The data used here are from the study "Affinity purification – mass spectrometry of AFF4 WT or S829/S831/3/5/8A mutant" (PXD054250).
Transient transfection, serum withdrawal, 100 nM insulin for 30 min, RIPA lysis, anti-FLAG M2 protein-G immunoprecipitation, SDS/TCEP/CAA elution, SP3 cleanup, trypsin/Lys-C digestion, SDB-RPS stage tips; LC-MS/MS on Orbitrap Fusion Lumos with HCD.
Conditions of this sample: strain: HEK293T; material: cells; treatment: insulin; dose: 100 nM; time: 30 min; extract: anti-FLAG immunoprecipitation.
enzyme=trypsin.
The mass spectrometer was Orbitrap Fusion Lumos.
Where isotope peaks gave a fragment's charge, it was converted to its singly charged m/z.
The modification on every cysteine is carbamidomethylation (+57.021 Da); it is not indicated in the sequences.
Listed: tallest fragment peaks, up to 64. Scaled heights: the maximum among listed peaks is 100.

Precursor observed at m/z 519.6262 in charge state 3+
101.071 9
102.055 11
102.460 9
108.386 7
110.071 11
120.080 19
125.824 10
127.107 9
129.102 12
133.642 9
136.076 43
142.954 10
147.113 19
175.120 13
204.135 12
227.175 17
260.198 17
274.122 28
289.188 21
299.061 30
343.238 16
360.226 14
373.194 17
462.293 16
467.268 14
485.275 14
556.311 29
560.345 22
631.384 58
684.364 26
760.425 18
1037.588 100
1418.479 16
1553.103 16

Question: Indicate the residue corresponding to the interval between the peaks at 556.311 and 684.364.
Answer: That is a gap of 128.053, so it matches glutamine (Q) (residue mass 128.059).

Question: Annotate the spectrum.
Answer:
ion	m/z
y7	631.384
b5	556.311
b6	684.364
y6	560.345
y3	289.188
y1	147.113
y8	760.425
y4	360.226
b4-H2O	467.268
b4	485.275
y1-H2O	129.102
immonium E	102.055
immonium Q	101.071

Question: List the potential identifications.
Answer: KDQIAQLEASLAAAK, probability 0.99